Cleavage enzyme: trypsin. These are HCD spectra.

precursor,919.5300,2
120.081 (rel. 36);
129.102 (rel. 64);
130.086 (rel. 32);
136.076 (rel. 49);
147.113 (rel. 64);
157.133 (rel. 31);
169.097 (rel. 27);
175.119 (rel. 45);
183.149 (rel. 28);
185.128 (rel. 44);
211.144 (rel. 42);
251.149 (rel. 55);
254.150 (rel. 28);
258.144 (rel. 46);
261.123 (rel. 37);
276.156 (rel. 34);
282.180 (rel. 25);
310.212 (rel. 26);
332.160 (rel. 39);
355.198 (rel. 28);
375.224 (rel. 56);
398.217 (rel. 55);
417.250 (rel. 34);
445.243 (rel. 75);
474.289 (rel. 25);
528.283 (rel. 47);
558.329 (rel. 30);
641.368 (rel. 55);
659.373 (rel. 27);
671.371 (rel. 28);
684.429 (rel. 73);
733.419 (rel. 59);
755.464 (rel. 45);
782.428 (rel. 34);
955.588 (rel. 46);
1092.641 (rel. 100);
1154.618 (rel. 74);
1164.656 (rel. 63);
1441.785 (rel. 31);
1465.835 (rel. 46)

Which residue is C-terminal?
K = lysine.

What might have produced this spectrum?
{"ALSTPYIHSLAPIVVEK": "90%"}

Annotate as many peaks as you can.
1092.641 [y10]; 1154.618 [b11]; 684.429 [y6]; 147.113 [y1]; 129.102 [y1-H2O]; 733.419 [y13++]; 375.224 [y3]; 251.149 [int IH]; 136.076 [Imm-Y]; 258.144 [y2-H2O]; 955.588 [y9]; 1465.835 [y13]; 755.464 [y7]; 185.128 [b2]; 211.144 [int PI]; 261.123 [int PY]; 276.156 [y2]; 130.086 [y1-NH3]; 157.133 [a2]; 183.149 [int PI-CO]; 254.150 [b3-H2O]; 355.198 [b4-H2O]; 169.097 [int AP]; 310.212 [int PIV]; 474.289 [y4]; 282.180 [int LAP]